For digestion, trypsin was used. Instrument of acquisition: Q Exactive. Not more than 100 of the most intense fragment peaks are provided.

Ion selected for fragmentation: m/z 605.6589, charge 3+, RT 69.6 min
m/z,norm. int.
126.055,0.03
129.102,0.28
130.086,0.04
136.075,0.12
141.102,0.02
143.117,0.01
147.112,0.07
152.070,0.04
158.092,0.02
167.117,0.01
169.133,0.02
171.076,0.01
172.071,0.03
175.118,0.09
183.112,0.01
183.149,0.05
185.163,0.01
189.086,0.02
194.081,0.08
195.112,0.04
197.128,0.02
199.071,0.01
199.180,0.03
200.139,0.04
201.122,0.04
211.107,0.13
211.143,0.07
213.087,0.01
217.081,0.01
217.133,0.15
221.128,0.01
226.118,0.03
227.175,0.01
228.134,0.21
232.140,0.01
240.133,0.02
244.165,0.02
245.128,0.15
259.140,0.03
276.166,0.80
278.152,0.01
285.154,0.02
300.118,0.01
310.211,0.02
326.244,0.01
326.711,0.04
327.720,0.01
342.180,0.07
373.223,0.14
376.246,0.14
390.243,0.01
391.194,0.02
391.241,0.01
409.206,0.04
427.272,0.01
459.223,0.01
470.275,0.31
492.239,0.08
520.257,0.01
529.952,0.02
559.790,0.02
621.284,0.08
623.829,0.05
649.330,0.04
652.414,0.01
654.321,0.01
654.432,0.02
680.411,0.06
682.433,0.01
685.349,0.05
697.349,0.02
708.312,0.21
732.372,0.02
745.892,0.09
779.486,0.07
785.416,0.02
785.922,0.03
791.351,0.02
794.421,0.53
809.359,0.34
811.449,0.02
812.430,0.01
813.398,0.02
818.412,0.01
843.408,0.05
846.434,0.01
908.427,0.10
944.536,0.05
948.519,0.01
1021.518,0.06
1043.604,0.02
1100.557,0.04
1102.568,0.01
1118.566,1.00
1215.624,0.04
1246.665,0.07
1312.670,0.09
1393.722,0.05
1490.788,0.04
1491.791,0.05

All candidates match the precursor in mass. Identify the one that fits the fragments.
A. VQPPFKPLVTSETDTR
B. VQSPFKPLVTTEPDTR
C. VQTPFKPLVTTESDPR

A; VQPPFKPLVTSETDTR. The b and y ion matches total 18 for A, 5 for B and 3 for C.

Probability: 0.99
Annotation:
* 175.118 = y1
* 276.166 = y2
* 391.194 = y3
* 492.239 = y4
* 621.284 = y5
* 708.312 = y6
* 809.359 = y7
* 908.427 = y8
* 1021.518 = y9
* 1118.566 = y10
* 559.790 = y10++
* 1246.665 = y11
* 623.829 = y11++
* 1393.722 = y12
* 1490.788 = y13
* 745.892 = y13++
* 794.421 = y14++
* 529.952 = y14+++
* 228.134 = b2
* 158.092 = y1-NH3
* 259.140 = y2-NH3
* 791.351 = y7-H2O
* 1100.557 = y10-H2O
* 785.416 = y14-H2O++
* 211.107 = b2-NH3
* 200.139 = a2
* 167.117 = int. PP-CO
* 171.076 = int. TS-H2O
* 183.112 = int. VT-H2O
* 183.149 = int. PL-CO
* 189.086 = int. TS
* 195.112 = int. PP
* 199.071 = int. SE-H2O
* 201.122 = int. VT
* 211.143 = int. PL
* 217.081 = int. SE
* 217.133 = int. PF-CO
* 226.118 = int. QP
* 245.128 = int. PF
* 310.211 = int. PLV
* 342.180 = int. PPF
* 373.223 = int. PFK
* 470.275 = int. PPFK
* 680.411 = int. PPFKPL
* 785.922 = y14-H2O++ 13C
* 1491.791 = y13 13C